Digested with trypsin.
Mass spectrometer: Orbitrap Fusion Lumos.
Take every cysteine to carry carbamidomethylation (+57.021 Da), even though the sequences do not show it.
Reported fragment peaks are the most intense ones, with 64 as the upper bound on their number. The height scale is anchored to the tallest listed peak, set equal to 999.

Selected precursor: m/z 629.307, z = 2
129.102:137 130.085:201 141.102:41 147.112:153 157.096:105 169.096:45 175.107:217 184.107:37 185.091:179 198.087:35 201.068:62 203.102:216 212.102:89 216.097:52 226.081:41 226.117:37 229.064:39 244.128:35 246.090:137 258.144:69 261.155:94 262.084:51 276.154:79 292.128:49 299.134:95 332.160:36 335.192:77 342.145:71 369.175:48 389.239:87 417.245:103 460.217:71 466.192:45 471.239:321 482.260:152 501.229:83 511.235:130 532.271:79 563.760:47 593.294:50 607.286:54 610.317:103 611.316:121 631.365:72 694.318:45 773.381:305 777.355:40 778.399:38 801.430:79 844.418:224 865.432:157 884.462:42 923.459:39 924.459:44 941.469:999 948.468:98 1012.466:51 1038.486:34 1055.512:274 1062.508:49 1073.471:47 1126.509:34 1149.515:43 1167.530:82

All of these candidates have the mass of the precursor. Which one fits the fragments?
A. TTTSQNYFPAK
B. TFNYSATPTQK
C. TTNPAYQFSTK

C: TTNPAYQFSTK. Looking at matched b and y ions, we get 3 for A, 1 for B and 10 for C.

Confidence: 0.99
Annotation: 129.102 (y1-H2O), 130.085 (y1-NH3), 141.102 (internal PA-CO), 147.112 (y1), 169.096 (internal PA), 175.107 (a2), 184.107 (internal NP-CO), 185.091 (b2-H2O), 198.087 (internal TN-H2O), 203.102 (b2), 212.102 (internal NP), 216.097 (internal TN), 292.128 (internal YQ), 299.134 (b3-H2O), 332.160 (internal PAY), 335.192 (y3), 460.217 (internal PAYQ), 471.239 (y8++), 482.260 (y4), 593.294 (y5-NH3), 607.286 (internal PAYQF), 610.317 (y5), 694.318 (internal PAYQFS), 773.381 (y6), 844.418 (y7), 923.459 (y8-H2O), 924.459 (y8-H2O iso1), 941.469 (y8), 1038.486 (y9-NH3), 1055.512 (y9)
Likely also present: MNM(ox)SM(ox)LEIEK/2 at m/z 629.28, with 246.090 (b2), 276.154 (y2), 389.239 (y3), 631.365 (y5), 778.399 (y6), 865.432 (y7), 1012.466 (y8), 1126.509 (y9)